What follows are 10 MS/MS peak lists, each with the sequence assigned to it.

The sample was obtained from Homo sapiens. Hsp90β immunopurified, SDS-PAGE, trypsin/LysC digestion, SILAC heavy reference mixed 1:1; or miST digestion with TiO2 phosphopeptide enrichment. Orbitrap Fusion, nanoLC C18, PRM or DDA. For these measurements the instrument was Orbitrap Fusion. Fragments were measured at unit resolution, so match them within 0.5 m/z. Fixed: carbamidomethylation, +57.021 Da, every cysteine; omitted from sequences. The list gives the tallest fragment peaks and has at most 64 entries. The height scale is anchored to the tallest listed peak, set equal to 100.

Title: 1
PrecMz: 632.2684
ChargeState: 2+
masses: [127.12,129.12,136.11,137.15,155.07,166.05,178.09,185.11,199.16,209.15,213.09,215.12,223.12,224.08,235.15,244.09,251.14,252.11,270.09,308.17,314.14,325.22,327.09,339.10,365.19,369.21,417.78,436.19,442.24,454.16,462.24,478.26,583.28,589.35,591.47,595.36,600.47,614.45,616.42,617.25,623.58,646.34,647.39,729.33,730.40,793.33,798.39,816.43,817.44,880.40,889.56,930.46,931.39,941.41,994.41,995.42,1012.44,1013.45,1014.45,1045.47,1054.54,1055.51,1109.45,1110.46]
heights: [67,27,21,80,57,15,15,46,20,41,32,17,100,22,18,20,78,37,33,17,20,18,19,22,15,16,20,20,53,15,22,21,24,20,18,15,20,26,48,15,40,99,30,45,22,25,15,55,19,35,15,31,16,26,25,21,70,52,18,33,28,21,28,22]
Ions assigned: 185.11: y1, 314.14: y2, 442.24: y4, 589.35: y5, 646.34: y6, 793.33: y7, 880.40: y8, 994.41: y9, 1109.45: y10, 155.07: b2, 270.09: b3, 137.15: b2-H2O, 454.16: b5-NH3, 127.12: a2, 623.58: precursor-H2O++, 647.39: y6 M+1, 1110.46: y10 M+1
Best hit: GPDNSM(+15.99)GFGAER(+10.01) (confidence 99%)
Share of listed intensity explained: 35% | Species: Homo sapiens | Precursor neutral mass: 1262.522 Da

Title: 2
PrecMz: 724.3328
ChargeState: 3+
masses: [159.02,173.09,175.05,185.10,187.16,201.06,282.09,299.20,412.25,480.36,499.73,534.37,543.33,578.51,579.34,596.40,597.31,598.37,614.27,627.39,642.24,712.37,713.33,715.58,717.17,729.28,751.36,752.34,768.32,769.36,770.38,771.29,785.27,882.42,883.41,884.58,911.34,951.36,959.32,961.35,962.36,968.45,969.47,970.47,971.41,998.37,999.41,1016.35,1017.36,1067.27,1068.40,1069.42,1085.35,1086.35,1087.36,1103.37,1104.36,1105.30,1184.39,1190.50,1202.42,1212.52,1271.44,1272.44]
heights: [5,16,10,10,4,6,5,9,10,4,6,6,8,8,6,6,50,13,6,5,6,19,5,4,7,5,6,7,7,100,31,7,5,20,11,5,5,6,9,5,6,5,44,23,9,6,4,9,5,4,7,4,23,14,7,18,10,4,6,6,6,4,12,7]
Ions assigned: 185.10: y1, 299.20: y2, 412.25: y3, 597.31: y5, 712.37: y6, 769.36: y7, 882.42: y8, 969.47: y9, 1068.40: y10, 578.51: y11++, 1212.52: y12, 175.05: b2, 642.24: b7, 729.28: b8, 959.32: b10, 480.36: b10++, 1016.35: b11, 1103.37: b12, 1202.42: b13, 282.09: y2-NH3, 751.36: y7-H2O, 752.34: y7-NH3, 951.36: y9-H2O, 998.37: b11-H2O, 499.73: b11-H2O++, 1085.35: b12-H2O, 1271.44: b14-H2O, 614.27: a7, 598.37: y5 M+1, 713.33: y6 M+1, 770.38: y7 M+1, 883.41: y8 M+1, 999.41: b11-H2O M+1, 1017.36: b11 M+1, 1069.42: y10 M+1, 1086.35: b12-H2O M+1, 1104.36: b12 M+1, 1272.44: b14-H2O M+1
Best hit: SSGGSEHSTEGSVSLGDGQLNR(+10.01) (confidence 99%)
Share of listed intensity explained: 75% | Species: Homo sapiens | Precursor neutral mass: 2169.977 Da

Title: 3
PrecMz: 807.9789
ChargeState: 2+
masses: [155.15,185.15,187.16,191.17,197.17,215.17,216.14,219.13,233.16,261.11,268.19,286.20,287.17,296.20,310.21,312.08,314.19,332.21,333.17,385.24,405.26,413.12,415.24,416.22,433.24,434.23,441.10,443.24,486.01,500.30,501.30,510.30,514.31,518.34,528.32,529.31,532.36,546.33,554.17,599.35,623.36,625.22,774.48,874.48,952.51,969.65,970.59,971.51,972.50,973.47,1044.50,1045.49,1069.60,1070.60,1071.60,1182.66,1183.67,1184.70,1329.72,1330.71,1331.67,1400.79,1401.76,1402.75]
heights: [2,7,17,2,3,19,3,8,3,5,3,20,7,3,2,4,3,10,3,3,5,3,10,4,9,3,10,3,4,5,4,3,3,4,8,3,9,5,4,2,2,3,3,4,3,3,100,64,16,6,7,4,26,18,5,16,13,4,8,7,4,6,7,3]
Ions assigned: 185.15: y1, 532.36: y4, 774.48: y6, 970.59: y8, 1069.60: y9, 1182.66: y10, 1329.72: y11, 1400.79: y12, 215.17: b2, 286.20: b3, 433.24: b4, 546.33: b5, 443.24: y3-H2O, 514.31: y4-H2O, 952.51: y8-H2O, 197.17: b2-H2O, 268.19: b3-H2O, 415.24: b4-H2O, 528.32: b5-H2O, 187.16: a2, 405.26: a4, 518.34: a5, 434.23: b4 M+1, 971.51: y8 M+1, 1070.60: y9 M+1, 1183.67: y10 M+1, 1330.71: y11 M+1, 1401.76: y12 M+1
Best hit: TLAFLVPVLEALYR(+10.01) (confidence 99%)
Share of listed intensity explained: 71% | Species: Homo sapiens | Precursor neutral mass: 1613.943 Da

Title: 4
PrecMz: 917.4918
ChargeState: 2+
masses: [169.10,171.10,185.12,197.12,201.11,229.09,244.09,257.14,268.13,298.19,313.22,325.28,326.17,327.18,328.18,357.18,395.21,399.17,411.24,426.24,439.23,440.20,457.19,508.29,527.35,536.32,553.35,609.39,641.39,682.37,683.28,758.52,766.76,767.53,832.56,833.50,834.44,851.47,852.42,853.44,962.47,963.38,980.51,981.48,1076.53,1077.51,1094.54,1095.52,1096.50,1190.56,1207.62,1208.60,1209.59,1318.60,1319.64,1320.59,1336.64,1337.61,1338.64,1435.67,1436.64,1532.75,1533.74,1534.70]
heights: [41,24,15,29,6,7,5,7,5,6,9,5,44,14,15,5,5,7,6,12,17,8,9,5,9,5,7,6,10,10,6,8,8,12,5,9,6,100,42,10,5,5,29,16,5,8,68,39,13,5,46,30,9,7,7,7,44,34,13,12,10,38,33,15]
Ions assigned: 185.12: y1, 313.22: y2, 426.24: y3, 527.35: y4, 641.39: y5, 851.47: y7, 980.51: y8, 1094.54: y9, 1207.62: y10, 1336.64: y11, 1435.67: y12, 1532.75: y13, 766.76: y13++, 832.56: y14++, 171.10: b2, 399.17: b4, 833.50: y7-H2O, 962.47: y8-H2O, 1076.53: y9-H2O, 1077.51: y9-NH3, 1190.56: y10-NH3, 1318.60: y11-H2O, 609.39: b6-H2O, 852.42: y7 M+1, 981.48: y8 M+1, 1095.52: y9 M+1, 1208.60: y10 M+1, 1337.61: y11 M+1, 1436.64: y12 M+1, 1533.74: y13 M+1
Best hit: VAMPVELNEPLNTLQR(+10.01) (confidence 99%)
Share of listed intensity explained: 65% | Species: Homo sapiens | Precursor neutral mass: 1832.969 Da

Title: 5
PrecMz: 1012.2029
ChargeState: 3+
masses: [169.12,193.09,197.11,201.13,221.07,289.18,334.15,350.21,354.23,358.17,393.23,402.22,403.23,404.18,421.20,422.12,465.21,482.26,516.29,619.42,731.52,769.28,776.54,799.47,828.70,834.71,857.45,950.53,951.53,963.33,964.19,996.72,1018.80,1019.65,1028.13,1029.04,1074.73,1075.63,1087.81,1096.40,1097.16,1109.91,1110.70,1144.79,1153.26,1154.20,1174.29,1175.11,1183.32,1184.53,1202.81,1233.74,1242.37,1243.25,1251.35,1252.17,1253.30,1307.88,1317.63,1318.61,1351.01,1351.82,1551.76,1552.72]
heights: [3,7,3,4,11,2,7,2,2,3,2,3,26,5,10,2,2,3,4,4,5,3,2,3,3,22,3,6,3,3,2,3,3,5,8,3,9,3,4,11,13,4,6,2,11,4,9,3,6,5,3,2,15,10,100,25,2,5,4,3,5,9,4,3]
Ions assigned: 354.23: y3, 482.26: y4, 950.53: y8, 1317.63: y12, 1028.13: y18++, 1096.40: y19++, 1153.26: y20++, 1202.81: y21++, 1251.35: y22++, 834.71: y22+++, 1307.88: y23++, 221.07: b2, 334.15: b3, 421.20: b4, 1551.76: b14, 776.54: b14++, 465.21: y4-NH3, 1242.37: y22-H2O++, 403.23: b4-H2O, 516.29: b5-H2O, 193.09: a2, 393.23: a4, 404.18: b4-H2O M+1, 422.12: b4 M+1, 951.53: y8 M+1, 1318.61: y12 M+1, 1552.72: b14 M+1
Best hit: GYISIPVIHEQNVTR(+10.01)PAAQPSFHQAQK(+8.01) (confidence 99%)
Share of listed intensity explained: 61% | Species: Homo sapiens | Precursor neutral mass: 3033.587 Da

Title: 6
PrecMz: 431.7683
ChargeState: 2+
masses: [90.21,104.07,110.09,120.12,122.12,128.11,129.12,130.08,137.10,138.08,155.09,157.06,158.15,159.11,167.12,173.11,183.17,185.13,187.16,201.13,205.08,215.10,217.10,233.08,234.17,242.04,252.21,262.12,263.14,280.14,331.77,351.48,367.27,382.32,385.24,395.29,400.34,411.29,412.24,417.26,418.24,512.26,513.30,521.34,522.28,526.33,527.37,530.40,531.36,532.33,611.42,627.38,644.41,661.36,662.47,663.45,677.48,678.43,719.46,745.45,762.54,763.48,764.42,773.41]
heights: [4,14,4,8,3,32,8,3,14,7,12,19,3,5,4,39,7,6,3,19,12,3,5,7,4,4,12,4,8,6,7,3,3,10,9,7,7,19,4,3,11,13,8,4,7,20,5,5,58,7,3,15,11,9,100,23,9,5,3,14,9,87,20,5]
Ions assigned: 155.09: y1, 252.21: y2, 418.24: y3, 531.36: y4, 662.47: y5, 331.77: y5++, 763.48: y6, 382.32: y6++, 201.13: b2, 611.42: b5, 137.10: y1-H2O, 400.34: y3-H2O, 644.41: y5-H2O, 745.45: y6-H2O, 183.17: b2-H2O, 173.11: a2, 417.26: a4, 104.07: M immonium, 532.33: y4 M+1, 663.45: y5 M+1, 764.42: y6 M+1
Best hit: VTMLR(+10.01)PK(+8.01) (confidence 99%)
Share of listed intensity explained: 60% | Species: Homo sapiens | Precursor neutral mass: 861.522 Da

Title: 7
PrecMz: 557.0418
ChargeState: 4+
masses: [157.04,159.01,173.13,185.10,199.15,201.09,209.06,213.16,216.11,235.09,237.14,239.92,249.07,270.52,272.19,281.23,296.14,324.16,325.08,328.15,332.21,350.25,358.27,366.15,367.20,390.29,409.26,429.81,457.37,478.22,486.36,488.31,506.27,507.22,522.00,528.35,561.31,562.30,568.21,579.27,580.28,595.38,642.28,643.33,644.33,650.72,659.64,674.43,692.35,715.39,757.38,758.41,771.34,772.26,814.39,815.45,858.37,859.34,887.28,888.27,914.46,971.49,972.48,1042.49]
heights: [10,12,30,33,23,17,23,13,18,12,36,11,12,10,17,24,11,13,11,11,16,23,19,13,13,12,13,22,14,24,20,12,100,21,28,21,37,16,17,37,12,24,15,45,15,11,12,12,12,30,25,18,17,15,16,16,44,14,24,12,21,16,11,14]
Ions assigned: 185.10: y1, 272.19: y2, 409.26: y3, 506.27: y4, 643.33: y5, 771.34: y6, 858.37: y7, 429.81: y7++, 971.49: y8, 486.36: y8++, 1042.49: y9, 522.00: y9++, 595.38: y10++, 237.14: b2, 350.25: b3, 478.22: b4, 239.92: b4++, 579.27: b5, 692.35: b6, 390.29: b7++, 332.21: b3-H2O, 561.31: b5-H2O, 674.43: b6-H2O, 209.06: a2, 507.22: y4 M+1, 580.28: b5 M+1, 644.33: y5 M+1, 859.34: y7 M+1, 972.48: y8 M+1
Best hit: HVIQTLSQEFALSQHPHSR(+10.01) (confidence 99%)
Share of listed intensity explained: 55% | Species: Homo sapiens | Precursor neutral mass: 2224.138 Da

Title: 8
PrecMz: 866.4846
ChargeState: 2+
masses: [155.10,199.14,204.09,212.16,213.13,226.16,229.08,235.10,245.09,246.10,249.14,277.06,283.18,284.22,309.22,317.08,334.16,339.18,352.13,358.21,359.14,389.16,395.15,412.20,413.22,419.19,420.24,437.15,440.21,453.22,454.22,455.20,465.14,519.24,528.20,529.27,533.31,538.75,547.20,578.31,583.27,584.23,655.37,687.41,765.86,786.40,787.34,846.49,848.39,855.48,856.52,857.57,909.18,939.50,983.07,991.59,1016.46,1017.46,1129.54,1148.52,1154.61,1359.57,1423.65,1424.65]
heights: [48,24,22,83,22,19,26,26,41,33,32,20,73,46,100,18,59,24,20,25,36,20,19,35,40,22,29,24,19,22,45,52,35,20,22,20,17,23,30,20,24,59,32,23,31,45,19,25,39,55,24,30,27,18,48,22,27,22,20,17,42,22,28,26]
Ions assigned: 155.10: y1, 212.16: y2, 309.22: y3, 437.15: y4, 855.48: y8, 991.59: y9, 1154.61: y10, 277.06: b2, 334.16: b3, 465.14: b4, 578.31: b5, 1423.65: b12, 419.19: y4-H2O, 420.24: y4-NH3, 533.31: y5-NH3, 249.14: a2, 857.57: precursor-H2O++, 856.52: y8 M+1, 1424.65: b12 M+1
Best hit: LYGMIYK(+8.01)PHALQPGK(+8.01) (confidence 99%)
Share of listed intensity explained: 35% | Species: Homo sapiens | Precursor neutral mass: 1730.955 Da

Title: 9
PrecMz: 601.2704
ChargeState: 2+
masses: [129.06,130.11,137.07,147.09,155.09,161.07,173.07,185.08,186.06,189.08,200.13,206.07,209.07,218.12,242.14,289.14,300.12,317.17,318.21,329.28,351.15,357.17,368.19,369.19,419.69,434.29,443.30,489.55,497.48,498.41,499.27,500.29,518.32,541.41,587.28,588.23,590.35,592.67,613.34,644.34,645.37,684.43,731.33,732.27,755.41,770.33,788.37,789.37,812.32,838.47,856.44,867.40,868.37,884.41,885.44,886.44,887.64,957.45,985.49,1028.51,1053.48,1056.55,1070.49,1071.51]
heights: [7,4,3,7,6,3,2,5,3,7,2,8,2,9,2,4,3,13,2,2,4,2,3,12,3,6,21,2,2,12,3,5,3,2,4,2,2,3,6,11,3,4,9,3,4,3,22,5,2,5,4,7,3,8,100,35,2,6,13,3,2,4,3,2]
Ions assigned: 185.08: y1, 369.19: y3, 500.29: y4, 587.28: y5, 644.34: y6, 731.33: y7, 788.37: y8, 885.44: y9, 1070.49: y11, 189.08: b2, 317.17: b3, 351.15: y3-H2O, 770.33: y8-H2O, 867.40: y9-H2O, 498.41: y10-H2O++, 1053.48: y11-NH3, 300.12: b3-NH3, 684.43: b8-H2O, 161.07: a2, 289.14: a3, 443.30: y9++ or a5, 588.23: y5 M+1, 645.37: y6 M+1, 732.27: y7 M+1, 789.37: y8 M+1, 886.44: y9 M+1, 1071.51: y11 M+1
Best hit: MGQPGSGSMPSR(+10.01) (confidence 99%)
Share of listed intensity explained: 67% | Species: Homo sapiens | Precursor neutral mass: 1200.526 Da

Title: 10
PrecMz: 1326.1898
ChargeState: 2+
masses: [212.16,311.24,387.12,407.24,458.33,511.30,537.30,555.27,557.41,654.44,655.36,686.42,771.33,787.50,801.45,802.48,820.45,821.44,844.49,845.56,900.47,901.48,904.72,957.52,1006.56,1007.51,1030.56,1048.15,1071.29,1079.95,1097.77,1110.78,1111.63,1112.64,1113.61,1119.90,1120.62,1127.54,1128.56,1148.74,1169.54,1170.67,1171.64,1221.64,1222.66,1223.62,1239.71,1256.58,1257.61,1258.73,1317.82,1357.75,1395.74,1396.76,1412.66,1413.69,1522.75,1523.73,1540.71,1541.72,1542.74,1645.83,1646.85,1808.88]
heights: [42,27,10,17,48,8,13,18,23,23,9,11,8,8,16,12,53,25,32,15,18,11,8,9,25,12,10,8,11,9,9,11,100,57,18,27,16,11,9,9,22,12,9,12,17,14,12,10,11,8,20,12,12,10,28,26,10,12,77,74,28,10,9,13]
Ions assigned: 212.16: y2, 311.24: y3, 458.33: y4, 557.41: y5, 686.42: y6, 787.50: y7, 844.49: y8, 957.52: y9, 1111.63: y11, 1239.71: y12, 1395.74: y14, 1645.83: y16, 1071.29: y21++, 511.30: b5, 820.45: b8, 1006.56: b10, 1169.54: b11, 1256.58: b12, 1412.66: b14, 1540.71: b15, 904.72: b18++, 1048.15: b21++, 1097.77: b22++, 1221.64: y12-H2O, 1222.66: y12-NH3, 1110.78: y22-H2O++, 1522.75: b15-H2O, 1523.73: b15-NH3, 821.44: b8 M+1, 845.56: y8 M+1, 1007.51: b10 M+1, 1112.64: y11 M+1, 1170.67: b11 M+1, 1223.62: y12-NH3 M+1, 1396.76: y14 M+1, 1413.69: b14 M+1, 1541.72: b15 M+1, 1646.85: y16 M+1
Best hit: K(+8.01)YGGPPPDSVYSGVQPGIGTEVFVGK(+8.01) (confidence 99%)
Share of listed intensity explained: 71% | Species: Homo sapiens | Precursor neutral mass: 2650.365 Da